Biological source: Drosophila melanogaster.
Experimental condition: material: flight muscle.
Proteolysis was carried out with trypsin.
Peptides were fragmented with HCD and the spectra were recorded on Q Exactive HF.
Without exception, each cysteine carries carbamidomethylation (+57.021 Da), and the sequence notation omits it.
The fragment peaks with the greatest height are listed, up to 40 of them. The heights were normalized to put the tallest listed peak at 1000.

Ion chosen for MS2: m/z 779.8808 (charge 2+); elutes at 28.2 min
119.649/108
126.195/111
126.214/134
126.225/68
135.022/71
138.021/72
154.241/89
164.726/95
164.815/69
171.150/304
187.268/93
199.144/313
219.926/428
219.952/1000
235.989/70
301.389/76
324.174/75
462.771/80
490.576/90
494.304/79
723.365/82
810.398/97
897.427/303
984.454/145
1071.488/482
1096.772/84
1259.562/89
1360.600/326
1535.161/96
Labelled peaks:
y7: 723.365
y8: 810.398
y9: 897.427
y10: 984.454
y11: 1071.488
y13: 1259.562
y14: 1360.600
b2: 199.144
a2: 171.150
Ranking:
1) VVTSTSSSSTSSSSVR, probability 90%
Calculated mass: 1557.7482 Da
Intensity explained: 42%
Bonds covered: 7 of 15
Measured neutral mass: 1557.747 Da